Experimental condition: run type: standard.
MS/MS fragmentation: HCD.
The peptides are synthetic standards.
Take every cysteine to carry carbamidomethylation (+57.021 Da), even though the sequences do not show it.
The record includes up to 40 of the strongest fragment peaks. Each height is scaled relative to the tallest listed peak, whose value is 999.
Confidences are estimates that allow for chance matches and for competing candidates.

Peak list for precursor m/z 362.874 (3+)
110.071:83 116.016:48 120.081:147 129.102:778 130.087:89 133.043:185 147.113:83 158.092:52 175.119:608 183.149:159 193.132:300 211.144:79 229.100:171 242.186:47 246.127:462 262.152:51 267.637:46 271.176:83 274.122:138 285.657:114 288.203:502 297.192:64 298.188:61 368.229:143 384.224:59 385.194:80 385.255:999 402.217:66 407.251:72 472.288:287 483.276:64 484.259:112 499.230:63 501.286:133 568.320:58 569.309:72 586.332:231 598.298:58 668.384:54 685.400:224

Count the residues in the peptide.
Length: 9 residues.

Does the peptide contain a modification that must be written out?
No, there is none to report.

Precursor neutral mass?
Using (m/z − 1.00728) × 3, the mass is 1085.600 Da.

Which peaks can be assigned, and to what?
175.12 → y1 +R
288.20 → y2 +I
385.26 → y3 +P
193.13 → y3++
472.29 → y4 +S
586.33 → y5 +N
685.40 → y6 +V
407.25 → y7++ +K
274.12 → b2 +CL
402.22 → b3 +K
501.29 → b4 +V
158.09 → y1-NH3
271.18 → y2-NH3
368.23 → y3-NH3
568.32 → y5-H2O
569.31 → y5-NH3
385.19 → b3-NH3
483.28 → b4-H2O
484.26 → b4-NH3
598.30 → b5-NH3
133.04 → a1
246.13 → a2
183.15 → internal-PI-CO
211.14 → internal-PI
242.19 → internal-LK

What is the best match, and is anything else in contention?
CLKVNSPIR, probability 0.99

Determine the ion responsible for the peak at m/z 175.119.
m/z 175.119 is y1: the last residue (R), charge 1+.